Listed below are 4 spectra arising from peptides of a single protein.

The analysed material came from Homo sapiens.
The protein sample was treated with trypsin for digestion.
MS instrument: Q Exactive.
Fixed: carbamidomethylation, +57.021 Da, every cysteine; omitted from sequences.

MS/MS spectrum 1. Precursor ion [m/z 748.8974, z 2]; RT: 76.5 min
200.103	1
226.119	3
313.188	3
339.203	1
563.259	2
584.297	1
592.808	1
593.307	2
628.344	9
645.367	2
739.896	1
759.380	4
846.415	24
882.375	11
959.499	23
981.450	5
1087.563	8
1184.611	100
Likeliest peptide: QALPQISMPQEVR
Certainty: near certain
Interpreted peaks: 1184.611 is y10, 846.415 is y7, 959.499 is y8, 628.344 is y5, 1087.563 is y9, 759.380 is y6, 313.188 is b3, 226.119 is internal PQ, 739.896 is precursor-H2O++, 200.103 is b2, 339.203 is internal LPQ, 592.808 is y10++, 584.297 is y10-NH3++

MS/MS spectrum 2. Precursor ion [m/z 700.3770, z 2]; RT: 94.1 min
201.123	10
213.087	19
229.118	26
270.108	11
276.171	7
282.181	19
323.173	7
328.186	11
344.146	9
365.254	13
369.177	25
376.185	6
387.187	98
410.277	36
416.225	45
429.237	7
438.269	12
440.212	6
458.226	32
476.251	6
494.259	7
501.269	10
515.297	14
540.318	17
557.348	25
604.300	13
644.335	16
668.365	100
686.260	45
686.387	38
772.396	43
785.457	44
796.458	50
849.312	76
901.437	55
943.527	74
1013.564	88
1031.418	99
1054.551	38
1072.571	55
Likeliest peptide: LDVEFKPLAPDGV
Certainty: near certain
Interpreted peaks: 668.365 is y7, 387.187 is y4, 1013.564 is b9, 943.527 is y9, 1072.571 is y10, 796.458 is y8, 1054.551 is y10-H2O, 410.277 is internal KPLA, 458.226 is y5, 229.118 is b2, 369.177 is y4-H2O, 282.181 is internal PLA, 213.087 is internal PD, 604.300 is b5, 328.186 is b3, 270.108 is internal PDG, 201.123 is a2, 344.146 is internal DVE, 494.259 is internal PLAPD, 276.171 is internal FK, 376.185 is internal VEF, 440.212 is y5-H2O

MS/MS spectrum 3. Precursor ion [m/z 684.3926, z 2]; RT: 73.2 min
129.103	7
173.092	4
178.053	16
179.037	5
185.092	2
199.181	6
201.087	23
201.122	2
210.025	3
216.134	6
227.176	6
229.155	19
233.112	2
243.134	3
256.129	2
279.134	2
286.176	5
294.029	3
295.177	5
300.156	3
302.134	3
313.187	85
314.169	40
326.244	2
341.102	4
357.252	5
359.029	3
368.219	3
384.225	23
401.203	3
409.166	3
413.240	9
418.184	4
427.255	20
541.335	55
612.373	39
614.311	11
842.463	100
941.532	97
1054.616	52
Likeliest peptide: AELLVTEAPSKPI
Certainty: near certain
Interpreted peaks: 842.463 is y8, 941.532 is y9, 313.187 is internal PSK, 541.335 is y5, 1054.616 is y10, 314.169 is b3, 612.373 is y6, 384.225 is internal APSK, 201.087 is b2, 427.255 is b4, 229.155 is y2, 199.181 is internal LL-CO, 216.134 is internal SK, 227.176 is internal LL, 357.252 is y3, 295.177 is internal PSK-H2O, 286.176 is a3, 173.092 is a2, 401.203 is internal VTEA, 302.134 is internal TEA, 243.134 is internal EL, 185.092 is internal PS, 256.129 is internal APS, 201.122 is internal VT, 326.244 is internal LLV

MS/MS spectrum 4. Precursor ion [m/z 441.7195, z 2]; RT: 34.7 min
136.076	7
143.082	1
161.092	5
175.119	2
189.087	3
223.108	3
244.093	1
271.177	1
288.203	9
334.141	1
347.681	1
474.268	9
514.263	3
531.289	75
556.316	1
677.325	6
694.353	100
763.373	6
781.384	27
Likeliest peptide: TSYGGELR
Certainty: near certain
Interpreted peaks: 694.353 is y6, 531.289 is y5, 781.384 is y7, 474.268 is y4, 288.203 is y2, 136.076 is Imm-Y, 763.373 is y7-H2O, 677.325 is y6-NH3, 161.092 is a2, 189.087 is b2, 514.263 is y5-NH3, 175.119 is y1, 271.177 is y2-NH3, 334.141 is b3-H2O, 347.681 is y6++, 244.093 is internal GGE

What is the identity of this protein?
Basement membrane-specific heparan sulfate proteoglycan core protein (HSPG2, P98160).